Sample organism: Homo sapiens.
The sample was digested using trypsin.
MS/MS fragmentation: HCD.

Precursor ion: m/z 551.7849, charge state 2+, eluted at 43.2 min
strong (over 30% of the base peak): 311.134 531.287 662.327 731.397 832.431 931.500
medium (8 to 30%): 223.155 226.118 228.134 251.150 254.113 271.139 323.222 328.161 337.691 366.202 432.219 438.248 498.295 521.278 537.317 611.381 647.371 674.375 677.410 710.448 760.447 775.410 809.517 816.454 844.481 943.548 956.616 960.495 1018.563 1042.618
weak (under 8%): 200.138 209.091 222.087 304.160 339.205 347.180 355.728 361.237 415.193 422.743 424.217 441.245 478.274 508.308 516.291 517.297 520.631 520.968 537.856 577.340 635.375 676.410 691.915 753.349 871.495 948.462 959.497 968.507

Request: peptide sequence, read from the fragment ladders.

The precursor's neutral mass is 1101.555 Da, given m/z 551.7849 and charge 2+.

Beginning at water plus a proton (19.018), read the y ions from the C-terminus:
y2 304.160: +285.142 = maybe E + R, or V + W; order not shown
y3 432.219: +128.059 = Q
y4 531.287: +99.068 = V
y5 662.327: +131.040 = M
y6 775.410: +113.083 = L/I
y7 832.431: +57.021 = G
y8 931.500: +99.069 = V
Beyond the last y ion, up to the whole peptide (MH+): 171.06 = maybe G + N; order not shown

b ions: N-terminus first, starting mass one proton (1.007):
b2 271.139: +270.132 = maybe N + R; order not shown
b3 328.161: +57.022 = G
b4 441.245: +113.084 = L/I

These singly charged ions give only part of the sequence: [171.06 Da]VGLMVQ[285.142 Da]. I and L are not distinguished.

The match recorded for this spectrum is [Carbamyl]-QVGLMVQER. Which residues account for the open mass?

171.06 Da is [Carbamyl]-Q, whose residues add up to 171.064.
285.142 Da is ER, whose residues add up to 285.144.
The whole peptide comes to 1101.560 Da, against 1101.555 measured.

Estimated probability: 99%
Fragment ions:
  832.431 y7
  931.500 y8
  662.327 y5
  531.287 y4
  311.134 b3-17
  328.161 b3
  775.410 y6
  254.113 b2-17
  432.219 y3
  271.139 b2
  228.134 internal VQ
  441.245 b4
  424.217 b4-17
  200.138 internal VQ-28
  304.160 y2
  415.193 y3-17